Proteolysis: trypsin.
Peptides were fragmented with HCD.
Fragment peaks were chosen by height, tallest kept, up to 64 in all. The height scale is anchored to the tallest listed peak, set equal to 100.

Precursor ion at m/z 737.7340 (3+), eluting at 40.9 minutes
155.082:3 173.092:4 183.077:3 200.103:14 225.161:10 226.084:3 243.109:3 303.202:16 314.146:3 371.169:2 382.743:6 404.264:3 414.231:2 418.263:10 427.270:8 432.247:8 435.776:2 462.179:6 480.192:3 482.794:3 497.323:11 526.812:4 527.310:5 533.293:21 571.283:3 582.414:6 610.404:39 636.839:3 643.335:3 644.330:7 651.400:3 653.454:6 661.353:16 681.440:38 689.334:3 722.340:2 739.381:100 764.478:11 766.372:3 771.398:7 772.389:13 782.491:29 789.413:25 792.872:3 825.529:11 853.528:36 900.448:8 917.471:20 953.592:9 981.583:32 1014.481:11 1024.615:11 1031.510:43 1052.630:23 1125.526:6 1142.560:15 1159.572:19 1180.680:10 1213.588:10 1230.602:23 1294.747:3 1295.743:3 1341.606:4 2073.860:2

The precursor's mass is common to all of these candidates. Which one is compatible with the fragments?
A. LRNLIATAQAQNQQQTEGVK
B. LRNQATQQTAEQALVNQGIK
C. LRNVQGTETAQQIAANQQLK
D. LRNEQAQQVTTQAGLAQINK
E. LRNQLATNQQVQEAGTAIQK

A - LRNLIATAQAQNQQQTEGVK. For the b and y ions, the match counts are 19 for A, 0 for B, 0 for C, 0 for D and 0 for E.

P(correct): 0.99
Fragment assignments: 1031.51 y9 | 610.40 b5 | 681.44 b6 | 853.53 b8 | 981.58 b9 | 782.49 b7 | 789.41 y7 | 1052.63 b10 | 1230.60 y11 | 533.29 y5 | 917.47 y8 | 1159.57 y10 | 661.35 y6 | 303.20 y3 | 1142.56 y10-NH3 | 200.10 internal AQ | 772.39 y7-NH3 | 497.32 b4 | 764.48 b7-H2O | 1014.48 y9-NH3 | 825.53 a8 | 1213.59 y11-NH3 | 418.26 b8-H2O++ | 1180.68 b11 | 953.59 a9 | 432.25 y4 | 427.27 b8++ | 900.45 y8-NH3 | 644.33 y6-NH3 | 771.40 y7-H2O | 582.41 a5 | 382.74 b7-H2O++ | 173.09 internal AT | 526.81 b10++ | 243.11 internal QN | 643.34 y6-H2O | 571.28 y10-H2O++ | 314.15 internal AQN | 155.08 internal AT-H2O | 371.17 internal QNQ | 414.23 y4-H2O